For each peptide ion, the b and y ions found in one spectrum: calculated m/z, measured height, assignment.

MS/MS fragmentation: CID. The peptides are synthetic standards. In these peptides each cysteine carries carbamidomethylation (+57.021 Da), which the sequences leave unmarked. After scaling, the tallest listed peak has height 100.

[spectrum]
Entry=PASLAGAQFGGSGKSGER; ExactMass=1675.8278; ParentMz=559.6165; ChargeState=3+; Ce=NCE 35
idx  M/Z  rel_int  ion
1  169.097  4.00  b2
2  256.129  6.00  b3
3  361.183  2.00  y3
4  369.213  4.00  b4
5  389.196  2.00  y8^2
6  417.707  2.00  y9^2
7  440.250  6.00  b5
8  448.215  3.00  y4
9  491.241  6.00  y10^2
10  590.789  7.00  y12^2
11  619.300  70.02  y13^2
12  633.331  1.00  y6
13  654.818  36.01  y14^2
14  696.367  2.00  b8
15  711.360  15.00  y15^2
16  751.865  2.00  b17^2
17  754.876  100.00  y16^2
18  777.385  2.00  y8
19  790.395  30.00  y17^2
20  834.406  4.00  y9
21  981.475  2.00  y10

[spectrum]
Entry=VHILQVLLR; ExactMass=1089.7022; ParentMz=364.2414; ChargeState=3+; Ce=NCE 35
idx  M/Z  rel_int  ion
1  175.119  4.00  y1
2  201.147  24.00  y3^2
3  232.155  3.00  b4^2
4  237.135  1.00  b2
5  250.681  20.00  y4^2
6  288.203  66.02  y2
7  296.184  95.02  b5^2
8  314.711  5.00  y5^2
9  345.719  60.99  b6^2
10  350.219  4.00  b3
11  371.253  1.00  y6^2
12  401.287  100.00  y3
13  402.261  62.99  b7^2
14  458.803  5.00  b8^2
15  463.303  11.00  b4
16  496.324  1.00  y8^2
17  500.355  70.02  y4
18  591.361  41.99  b5
19  690.430  24.00  b6

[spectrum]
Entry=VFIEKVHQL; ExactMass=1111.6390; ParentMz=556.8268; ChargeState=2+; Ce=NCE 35
idx  M/Z  rel_int  ion
1  247.144  60.01  b2
2  248.648  5.71  y4^2
3  260.160  14.28  y2
4  360.228  11.43  b3
5  377.216  5.71  y6^2
6  397.219  28.56  y3
7  427.250  2.86  b7^2
8  433.758  100.00  y7^2
9  489.271  11.43  b4
10  491.279  94.29  b8^2
11  496.288  22.85  y4
12  507.293  79.98  y8^2
13  617.366  5.71  b5
14  624.383  37.13  y5
15  716.434  20.00  b6
16  753.425  68.55  y6
17  853.493  45.70  b7
18  866.509  97.12  y7
19  1013.578  5.71  y8

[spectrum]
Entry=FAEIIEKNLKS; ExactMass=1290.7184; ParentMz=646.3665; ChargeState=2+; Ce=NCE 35
idx  M/Z  rel_int  ion
1  219.113  21.00  b2
2  234.145  7.00  y2
3  295.187  1.00  y5^2
4  347.229  4.00  y3
5  348.155  45.00  b3
6  359.708  1.00  y6^2
7  416.234  6.00  b7^2
8  461.239  54.98  b4
9  472.792  16.00  y8^2
10  537.314  48.00  y9^2
11  572.832  24.00  y10^2
12  574.324  17.00  b5
13  589.367  37.99  y5
14  593.845  83.01  b10^2
15  703.366  17.00  b6
16  718.409  46.00  y6
17  831.493  71.00  y7
18  944.578  26.00  y8
19  945.504  28.00  b8
20  1058.588  100.00  b9
21  1073.620  18.99  y9
22  1144.657  2.00  y10
23  1186.683  1.00  b10